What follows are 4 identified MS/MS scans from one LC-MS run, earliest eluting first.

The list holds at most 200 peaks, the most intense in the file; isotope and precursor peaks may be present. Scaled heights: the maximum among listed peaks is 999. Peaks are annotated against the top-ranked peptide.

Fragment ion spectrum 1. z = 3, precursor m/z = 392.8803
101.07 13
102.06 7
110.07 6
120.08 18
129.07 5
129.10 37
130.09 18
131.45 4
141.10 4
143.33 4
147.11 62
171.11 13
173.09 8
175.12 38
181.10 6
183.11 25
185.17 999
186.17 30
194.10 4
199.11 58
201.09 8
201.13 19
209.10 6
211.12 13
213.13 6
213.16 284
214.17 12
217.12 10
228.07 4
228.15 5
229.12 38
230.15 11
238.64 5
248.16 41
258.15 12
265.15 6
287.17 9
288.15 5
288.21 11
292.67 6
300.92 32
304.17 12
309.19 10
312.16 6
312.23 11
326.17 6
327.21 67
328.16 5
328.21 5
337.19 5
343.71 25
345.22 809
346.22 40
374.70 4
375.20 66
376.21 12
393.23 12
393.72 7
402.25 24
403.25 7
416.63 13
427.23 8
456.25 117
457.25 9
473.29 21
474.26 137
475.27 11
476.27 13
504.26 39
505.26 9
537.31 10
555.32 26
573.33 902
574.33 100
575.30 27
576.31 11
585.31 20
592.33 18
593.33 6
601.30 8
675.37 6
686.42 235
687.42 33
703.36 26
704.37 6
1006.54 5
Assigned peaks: 101.07 is imm Q; 102.06 is imm E; 120.08 is imm F; 175.12 is y1; 211.12 is b2-NH3; 228.15 is b2; 288.15 is b5^2; 292.67 is y5-H2O^2; 304.17 is y2; 337.19 is y6^2; 375.20 is y3; 376.21 is y3 isotope; 476.27 is a4; 504.26 is b4; 505.26 is b4 isotope; 575.30 is b5; 576.31 is b5 isotope; 585.31 is y5-NH3; 703.36 is b6; 704.37 is b6 isotope
Suggested sequence: ARFEAQVAER
Confidence: 0.90
Lower-ranked matches: none
Formula: C50H81N17O16 | Measured neutral mass: 1175.619 Da | Stretches of unproven order: A1-R2, F3-E4

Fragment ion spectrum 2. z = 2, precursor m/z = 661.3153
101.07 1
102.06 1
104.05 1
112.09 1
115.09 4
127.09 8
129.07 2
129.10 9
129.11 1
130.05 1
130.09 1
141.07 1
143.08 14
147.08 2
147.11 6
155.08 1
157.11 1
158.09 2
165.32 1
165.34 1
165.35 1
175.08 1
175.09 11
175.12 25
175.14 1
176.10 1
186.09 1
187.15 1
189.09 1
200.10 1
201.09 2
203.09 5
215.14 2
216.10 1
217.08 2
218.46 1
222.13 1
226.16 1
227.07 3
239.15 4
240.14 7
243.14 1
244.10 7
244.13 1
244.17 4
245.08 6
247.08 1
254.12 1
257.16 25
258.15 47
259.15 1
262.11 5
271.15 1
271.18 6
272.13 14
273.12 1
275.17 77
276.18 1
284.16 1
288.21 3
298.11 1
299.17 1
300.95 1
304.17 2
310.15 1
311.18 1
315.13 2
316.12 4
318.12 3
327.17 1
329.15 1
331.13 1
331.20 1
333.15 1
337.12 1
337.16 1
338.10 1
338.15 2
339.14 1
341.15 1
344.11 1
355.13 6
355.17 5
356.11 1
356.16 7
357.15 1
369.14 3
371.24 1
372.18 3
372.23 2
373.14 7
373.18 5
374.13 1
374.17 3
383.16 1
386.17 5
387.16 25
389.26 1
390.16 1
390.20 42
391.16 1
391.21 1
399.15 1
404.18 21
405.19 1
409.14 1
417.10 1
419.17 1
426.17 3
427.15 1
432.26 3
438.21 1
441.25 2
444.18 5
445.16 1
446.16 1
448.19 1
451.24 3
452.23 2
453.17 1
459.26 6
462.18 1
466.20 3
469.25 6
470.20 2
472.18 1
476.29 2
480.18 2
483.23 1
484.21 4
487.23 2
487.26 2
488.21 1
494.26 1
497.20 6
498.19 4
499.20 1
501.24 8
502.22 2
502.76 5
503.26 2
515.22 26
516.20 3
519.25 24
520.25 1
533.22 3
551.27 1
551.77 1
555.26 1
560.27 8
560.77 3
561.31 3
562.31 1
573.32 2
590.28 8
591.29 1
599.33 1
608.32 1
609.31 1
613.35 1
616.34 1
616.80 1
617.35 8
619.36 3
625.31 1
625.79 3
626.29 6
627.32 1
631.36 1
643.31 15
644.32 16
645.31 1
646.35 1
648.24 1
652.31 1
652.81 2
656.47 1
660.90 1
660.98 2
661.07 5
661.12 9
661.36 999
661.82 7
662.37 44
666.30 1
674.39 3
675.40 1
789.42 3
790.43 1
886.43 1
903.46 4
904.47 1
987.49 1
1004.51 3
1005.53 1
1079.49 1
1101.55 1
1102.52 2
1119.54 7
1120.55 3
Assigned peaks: 102.06 is imm E; 104.05 is imm M; 112.09 is imm R-NH3; 129.11 is imm R; 157.11 is y1-H2O; 158.09 is y1-NH3; 175.09 is a2; 175.12 is y1; 176.10 is a2 isotope; 203.09 is b2; 304.17 is y2; 318.12 is b3; 419.17 is b4; 432.26 is y3; 452.23 is y7^2; 502.76 is y8^2; 503.26 is y8^2 isotope; 551.27 is y9-H2O^2; 551.77 is y9-H2O^2 isotope; 560.27 is y9^2; 560.77 is y9^2 isotope; 561.31 is y4; 562.31 is y4 isotope; 616.80 is y10-H2O^2; 625.79 is y10^2; 648.24 is b6; 652.31 is precursor-H2O^2; 652.81 is precursor-NH3^2; 674.39 is y5; 675.40 is y5 isotope; 789.42 is y6; 886.43 is y7-NH3; 903.46 is y7; 904.47 is y7 isotope; 987.49 is y8-NH3; 1004.51 is y8; 1102.52 is y9-NH3; 1119.54 is y9; 1120.55 is y9 isotope
Suggested sequence: AMDTNDIEKER
Confidence: 0.90
Lower-ranked matches: none
Formula: C52H88N16O22S | Measured neutral mass: 1320.616 Da | Stretches of unproven order: none

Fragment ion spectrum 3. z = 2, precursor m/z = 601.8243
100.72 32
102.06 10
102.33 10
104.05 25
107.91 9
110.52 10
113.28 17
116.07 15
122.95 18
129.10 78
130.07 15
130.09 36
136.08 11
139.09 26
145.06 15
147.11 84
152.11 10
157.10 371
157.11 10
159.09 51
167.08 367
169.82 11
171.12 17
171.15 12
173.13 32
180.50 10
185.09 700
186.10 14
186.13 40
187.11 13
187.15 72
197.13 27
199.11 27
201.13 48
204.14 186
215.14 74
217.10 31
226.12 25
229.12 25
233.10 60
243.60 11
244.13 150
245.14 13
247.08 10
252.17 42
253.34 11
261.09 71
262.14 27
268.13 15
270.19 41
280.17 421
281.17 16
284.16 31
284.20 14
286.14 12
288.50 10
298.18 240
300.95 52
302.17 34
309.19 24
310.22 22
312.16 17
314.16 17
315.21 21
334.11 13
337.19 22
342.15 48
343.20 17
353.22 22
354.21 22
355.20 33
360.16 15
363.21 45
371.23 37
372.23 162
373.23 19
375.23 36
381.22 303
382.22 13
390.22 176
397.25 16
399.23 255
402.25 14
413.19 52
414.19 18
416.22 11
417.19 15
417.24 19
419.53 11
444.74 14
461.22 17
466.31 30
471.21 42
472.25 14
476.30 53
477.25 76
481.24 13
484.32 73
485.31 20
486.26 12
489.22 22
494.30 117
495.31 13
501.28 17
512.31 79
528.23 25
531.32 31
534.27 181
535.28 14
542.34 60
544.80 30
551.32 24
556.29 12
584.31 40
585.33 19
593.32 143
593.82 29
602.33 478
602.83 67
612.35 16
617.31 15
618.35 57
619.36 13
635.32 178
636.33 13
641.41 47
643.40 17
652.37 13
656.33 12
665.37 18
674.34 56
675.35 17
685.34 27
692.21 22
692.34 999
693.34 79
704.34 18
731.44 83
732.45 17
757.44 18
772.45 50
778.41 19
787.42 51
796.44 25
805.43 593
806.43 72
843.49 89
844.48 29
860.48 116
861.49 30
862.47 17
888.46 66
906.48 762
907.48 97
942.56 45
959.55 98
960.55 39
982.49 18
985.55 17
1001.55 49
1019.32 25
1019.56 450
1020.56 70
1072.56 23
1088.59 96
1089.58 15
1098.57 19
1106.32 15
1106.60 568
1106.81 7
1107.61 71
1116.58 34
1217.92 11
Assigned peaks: 102.06 is a1; 104.05 is imm M; 129.10 is y1-H2O; 130.09 is y1-NH3; 147.11 is y1; 233.10 is a2; 261.09 is b2; 342.15 is b3-H2O; 355.20 is y3-NH3; 360.16 is b3; 372.23 is y3; 373.23 is y3 isotope; 413.19 is b4-H2O; 414.19 is b4-H2O isotope; 485.31 is y4; 542.34 is y5; 641.41 is y6; 772.45 is y7; 843.49 is y8; 942.56 is y9
Suggested sequence: EMVAMVGLPQK
Confidence: 0.90
Lower-ranked matches: none
Formula: C52H91N13O15S2 | Measured neutral mass: 1201.634 Da | Stretches of unproven order: E1-M2, P9-Q10

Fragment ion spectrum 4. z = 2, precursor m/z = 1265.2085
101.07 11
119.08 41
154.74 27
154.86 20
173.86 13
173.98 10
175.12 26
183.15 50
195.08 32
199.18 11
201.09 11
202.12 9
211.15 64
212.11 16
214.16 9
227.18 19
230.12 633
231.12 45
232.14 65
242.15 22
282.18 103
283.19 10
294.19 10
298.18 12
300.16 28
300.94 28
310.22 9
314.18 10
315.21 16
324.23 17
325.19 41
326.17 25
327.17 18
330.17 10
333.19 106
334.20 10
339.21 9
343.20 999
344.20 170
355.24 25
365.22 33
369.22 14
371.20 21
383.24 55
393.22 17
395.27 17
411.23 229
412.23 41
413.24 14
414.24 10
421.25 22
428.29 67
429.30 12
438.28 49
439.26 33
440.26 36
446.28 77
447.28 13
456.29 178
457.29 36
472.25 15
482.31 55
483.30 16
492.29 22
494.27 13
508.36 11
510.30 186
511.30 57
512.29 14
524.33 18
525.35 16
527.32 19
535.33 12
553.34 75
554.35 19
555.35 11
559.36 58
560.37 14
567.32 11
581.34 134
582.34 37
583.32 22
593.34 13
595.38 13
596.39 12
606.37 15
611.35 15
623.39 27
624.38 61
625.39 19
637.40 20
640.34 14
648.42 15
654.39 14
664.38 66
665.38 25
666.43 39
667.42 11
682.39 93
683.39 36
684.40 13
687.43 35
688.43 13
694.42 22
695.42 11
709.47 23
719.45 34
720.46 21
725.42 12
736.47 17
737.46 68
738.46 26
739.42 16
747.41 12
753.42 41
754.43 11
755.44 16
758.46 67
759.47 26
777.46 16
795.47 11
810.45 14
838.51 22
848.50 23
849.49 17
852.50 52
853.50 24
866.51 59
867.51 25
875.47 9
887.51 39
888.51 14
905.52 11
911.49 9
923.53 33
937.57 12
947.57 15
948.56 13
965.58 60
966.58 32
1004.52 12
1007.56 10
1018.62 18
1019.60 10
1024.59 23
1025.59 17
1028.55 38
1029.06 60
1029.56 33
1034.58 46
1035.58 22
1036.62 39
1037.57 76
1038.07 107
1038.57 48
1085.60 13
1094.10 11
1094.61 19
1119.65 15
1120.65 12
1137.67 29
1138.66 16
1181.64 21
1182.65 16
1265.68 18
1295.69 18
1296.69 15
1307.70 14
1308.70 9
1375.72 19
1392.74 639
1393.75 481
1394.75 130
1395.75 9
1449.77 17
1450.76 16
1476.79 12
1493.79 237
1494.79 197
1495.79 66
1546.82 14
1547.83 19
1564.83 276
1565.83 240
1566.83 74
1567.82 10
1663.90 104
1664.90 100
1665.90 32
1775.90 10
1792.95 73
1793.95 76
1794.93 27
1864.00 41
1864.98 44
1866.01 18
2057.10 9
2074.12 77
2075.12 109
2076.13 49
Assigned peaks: 101.07 is imm Q; 175.12 is y1; 183.15 is int. LP-CO; 199.18 is int. LL-CO; 201.09 is int. AE; 202.12 is a2; 211.15 is int. LP; 212.11 is b2-H2O; 214.16 is int. QL-CO; 227.18 is int. LL; 230.12 is b2; 231.12 is b2 isotope; 232.14 is y2; 242.15 is int. QL; 282.18 is int. PLA; 283.19 is int. PLA isotope; 300.16 is int. AEV; 314.18 is int. LAE; 315.21 is a3; 324.23 is int. LLP; 325.19 is b3-H2O; 326.17 is b3-NH3; 333.19 is y3; 334.20 is y3 isotope; 343.20 is b3; 344.20 is b3 isotope; 355.24 is int. QLL; 369.22 is int. VATP; 371.20 is int. AEVA; 395.27 is int. LPLA; 411.23 is int. PLAE; 412.23 is int. PLAE isotope; 413.24 is int. LAEV; 428.29 is a4; 429.30 is a4 isotope; 438.28 is b4-H2O; 439.26 is b4-NH3; 446.28 is y4; 447.28 is y4 isotope; 456.29 is b4; 457.29 is b4 isotope; 510.30 is int. PLAEV; 511.30 is int. PLAEV isotope; 525.35 is a5; 535.33 is b5-H2O; 553.34 is b5; 554.35 is b5 isotope; 555.35 is b5 2nd isotope; 559.36 is y5; 560.37 is y5 isotope; 581.34 is int. PLAEVA; 582.34 is int. PLAEVA isotope; 648.42 is b6-H2O; 666.43 is b6; 687.43 is y6; 688.43 is y6 isotope; 709.47 is a7; 719.45 is b7-H2O; 720.46 is b7-H2O isotope; 737.46 is b7; 738.46 is b7 isotope; 747.41 is y13^2; 758.46 is y7; 759.47 is y7 isotope; 838.51 is a8; 848.50 is b8-H2O; 849.49 is b8-NH3; 866.51 is b8; 867.51 is b8 isotope; 887.51 is y8; 888.51 is y8 isotope; 947.57 is b9-H2O; 948.56 is b9-NH3; 965.58 is b9; 966.58 is b9 isotope; 1019.60 is b10-NH3; 1028.55 is y19-H2O^2; 1029.06 is y19-NH3^2; 1029.56 is y19-NH3^2 isotope; 1034.58 is y9; 1035.58 is y9 isotope; 1036.62 is b10; 1037.57 is y19^2; 1085.60 is y20-NH3^2; 1094.10 is y20^2; 1094.61 is y20^2 isotope; 1119.65 is b11-H2O; 1120.65 is b11-H2O isotope; 1137.67 is b11; 1138.66 is b11 isotope; 1181.64 is y10; 1182.65 is y10 isotope; 1295.69 is y11; 1296.69 is y11 isotope; 1375.72 is y12-NH3; 1392.74 is y12; 1393.75 is y12 isotope; 1394.75 is y12 2nd isotope; 1395.75 is y12 3rd isotope; 1493.79 is y13; 1494.79 is y13 isotope; 1495.79 is y13 2nd isotope; 1546.82 is y14-H2O; 1547.83 is y14-H2O isotope; 1564.83 is y14; 1565.83 is y14 isotope; 1566.83 is y14 2nd isotope; 1567.82 is y14 3rd isotope; 1663.90 is y15; 1664.90 is y15 isotope; 1665.90 is y15 2nd isotope; 1792.95 is y16; 1793.95 is y16 isotope; 1864.00 is y17; 2057.10 is y19-NH3; 2074.12 is y19; 2075.12 is y19 isotope; 2076.13 is y19 2nd isotope
Suggested sequence: TQLLPLAEVATPNFFEAQLLTGR
Confidence: 0.99
Lower-ranked matches: none
Formula: C116H185N29O34 | Measured neutral mass: 2528.402 Da | Stretches of unproven order: T1-Q2

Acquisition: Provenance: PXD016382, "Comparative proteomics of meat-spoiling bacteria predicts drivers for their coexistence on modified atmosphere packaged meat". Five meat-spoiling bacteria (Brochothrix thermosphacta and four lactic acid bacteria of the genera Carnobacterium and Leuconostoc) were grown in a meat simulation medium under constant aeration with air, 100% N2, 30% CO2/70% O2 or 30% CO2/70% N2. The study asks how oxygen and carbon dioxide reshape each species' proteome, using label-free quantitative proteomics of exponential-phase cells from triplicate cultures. Sample conditions: material: bacterial cells; medium: meat simulation medium; time: exponential growth phase. Proteolytic enzyme: trypsin. Precursors were fragmented using HCD; instrument: Q Exactive HF-X.